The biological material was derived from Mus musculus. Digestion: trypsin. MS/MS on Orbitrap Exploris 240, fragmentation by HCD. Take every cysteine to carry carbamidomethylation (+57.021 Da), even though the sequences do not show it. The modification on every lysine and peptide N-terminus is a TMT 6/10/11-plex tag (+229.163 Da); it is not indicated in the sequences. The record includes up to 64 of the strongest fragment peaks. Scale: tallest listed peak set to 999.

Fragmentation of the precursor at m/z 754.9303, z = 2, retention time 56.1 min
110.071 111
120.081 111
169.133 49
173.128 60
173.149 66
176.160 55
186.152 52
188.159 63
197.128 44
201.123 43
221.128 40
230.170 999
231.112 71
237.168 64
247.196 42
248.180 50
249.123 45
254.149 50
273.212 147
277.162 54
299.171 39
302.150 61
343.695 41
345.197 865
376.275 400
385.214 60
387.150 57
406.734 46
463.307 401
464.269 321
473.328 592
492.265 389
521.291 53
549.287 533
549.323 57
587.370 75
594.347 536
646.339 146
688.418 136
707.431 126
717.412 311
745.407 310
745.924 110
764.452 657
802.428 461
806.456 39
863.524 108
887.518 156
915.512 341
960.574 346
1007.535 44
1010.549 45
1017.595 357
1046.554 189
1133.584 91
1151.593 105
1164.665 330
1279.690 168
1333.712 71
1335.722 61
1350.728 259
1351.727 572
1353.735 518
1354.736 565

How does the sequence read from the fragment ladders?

Precursor record: m/z 754.9303 | charge 2+ | neutral mass 1507.846 Da.

Series: y; read from: C-terminus; start: water plus a proton (19.018):
y1 376.275: +357.257 = K(+229.16)
y2 463.307: +87.032 = S
y3 594.347: +131.040 = M
y4 707.431: +113.084 = L/I
y5 764.452: +57.021 = G
y6 863.524: +99.072 = V
y7 960.574: +97.050 = P
y8 1017.595: +57.021 = G
y9 1164.665: +147.070 = F
What is left from the last y ion to MH+: 344.19 = D with the terminal +229.16

The b series is read from the N-terminus and starts from a proton (1.007):
b1 345.197: +344.190 = D with the terminal +229.16
b2 492.265: +147.068 = F
b3 549.287: +57.022 = G
b4 646.339: +97.052 = P
b5 745.407: +99.068 = V
b6 802.428: +57.021 = G
b7 915.512: +113.084 = L/I
b8 1046.554: +131.042 = M
b9 1133.584: +87.030 = S
The whole peptide (MH+ - H2O) lies 357.26 above the last b ion, matching K(+229.16)

Assigned peptide DFGPVGIMSK, theoretical mass 1507.847 Da. Caveat: nothing in these steps tells L from I.

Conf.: 99%
Fragment assignments: imm. F 120.081; internal PV-CO 169.133; internal PV 197.128; tag ion 230.170; internal GPV 254.149; internal FGP 302.150; b1 345.197; y1 376.275; y2 463.307; a2 464.269; b2 492.265; a3 521.291; b3 549.287; y3 594.347; b4 646.339; y4 707.431; a5 717.412; b5 745.407; parent-H2O++ 745.924; y5 764.452; b6 802.428; y6 863.524; a7 887.518; b7 915.512; y7 960.574; y8 1017.595; b8 1046.554; b9 1133.584; y9 1164.665